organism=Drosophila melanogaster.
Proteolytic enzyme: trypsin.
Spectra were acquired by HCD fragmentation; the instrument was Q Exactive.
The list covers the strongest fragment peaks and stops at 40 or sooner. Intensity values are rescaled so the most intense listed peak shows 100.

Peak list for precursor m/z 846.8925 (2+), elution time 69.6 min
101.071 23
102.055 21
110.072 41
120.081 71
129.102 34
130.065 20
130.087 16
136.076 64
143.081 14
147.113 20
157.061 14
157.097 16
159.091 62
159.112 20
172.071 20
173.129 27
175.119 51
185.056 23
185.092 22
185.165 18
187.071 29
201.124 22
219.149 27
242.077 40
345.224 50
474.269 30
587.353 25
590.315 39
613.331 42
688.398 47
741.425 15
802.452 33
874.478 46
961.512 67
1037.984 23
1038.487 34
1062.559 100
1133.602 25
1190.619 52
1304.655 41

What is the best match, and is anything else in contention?
DSGENGATSWTLEGLR, probability 99%

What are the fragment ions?
E immonium 102.055
W immonium 159.091
int. NG 172.071
y1 175.119
b2-H2O 185.056
int. GE 187.071
b3-H2O 242.077
y3 345.224
y4 474.269
y5 587.353
y6 688.398
y7 874.478
y8 961.512
y9 1062.559
y10 1133.602
y11 1190.619
y12 1304.655

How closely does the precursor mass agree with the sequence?
The calculated m/z equals 846.8948; accordingly, the error equals -2.7 ppm.